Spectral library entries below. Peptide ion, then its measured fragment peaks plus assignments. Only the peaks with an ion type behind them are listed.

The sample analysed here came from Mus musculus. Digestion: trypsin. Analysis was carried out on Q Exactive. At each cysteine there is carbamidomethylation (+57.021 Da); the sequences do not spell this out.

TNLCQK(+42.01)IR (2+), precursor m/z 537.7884
126.091 (88) <immonium K(ac)-NH3>
175.118 (82) <y_1>
198.086 (31) <b_2-H2O>
199.071 (39) <b_2-NH3>
216.097 (612) <b_2>
329.180 (33) <b_3>
373.702 (23) <y_5^2>
586.365 (296) <y_4>
746.396 (1000) <y_5>
859.480 (868) <y_6>
Posterior probability: 0.95

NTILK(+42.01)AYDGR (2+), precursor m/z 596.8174
126.091 (158) <immonium K(ac)-NH3>
143.118 (14) <immonium K(ac)>
175.119 (34) <y_1>
188.103 (193) <a_2>
198.087 (194) <b_2-H2O>
199.180 (16) <int. IL-CO>
216.097 (277) <b_2>
227.175 (13) <int. IL>
232.140 (391) <y_2>
284.196 (55) <int. LK(+42.01)>
301.186 (25) <a_3>
311.170 (224) <b_3-H2O>
312.154 (25) <b_3-NH3>
329.181 (157) <b_3>
347.165 (26) <y_3>
355.234 (29) <int. LK(+42.01)A>
432.730 (26) <y_7^2>
442.265 (25) <b_4>
510.228 (165) <y_4>
520.239 (22) <int. K(+42.01)AYD>
581.266 (595) <y_5>
751.371 (722) <y_6>
864.456 (1000) <y_7>
977.538 (451) <y_8>
Posterior probability: 0.99

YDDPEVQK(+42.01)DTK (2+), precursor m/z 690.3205
136.075 (797) <immonium Y>
227.103 (87) <int. PE>
248.160 (127) <y_2>
251.102 (128) <a_2>
279.097 (108) <b_2>
533.291 (114) <y_4>
643.338 (95) <y_5-H2O>
644.320 (96) <y_5-NH3>
661.352 (159) <y_5>
760.420 (202) <y_6>
889.466 (133) <y_7>
986.519 (1000) <y_8>
Posterior probability: 0.98

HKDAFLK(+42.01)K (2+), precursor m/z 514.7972
110.071 (1000) <immonium H>
120.081 (114) <immonium F>
126.091 (415) <immonium K(ac)-NH3>
129.102 (464) <y_1-H2O>
130.086 (131) <y_1-NH3>
147.113 (203) <y_1>
248.150 (129) <b_2-H2O>
266.160 (213) <b_2>
284.197 (28) <int. LK(+42.01)>
299.207 (36) <y_2-H2O>
317.218 (369) <y_2>
334.139 (106) <int. DAF>
430.302 (88) <y_3>
441.744 (25) <b_7^2>
446.268 (88) <y_7^2>
447.223 (80) <int. DAFL>
577.370 (69) <y_4>
599.293 (80) <b_5>
648.406 (144) <y_5>
684.382 (28) <a_6>
694.363 (30) <b_6-H2O>
712.376 (145) <b_6>
745.423 (95) <y_6-H2O>
763.434 (615) <y_6>
882.484 (120) <b_7>
891.529 (354) <y_7>
1028.587 (987) <p>
Posterior probability: 0.99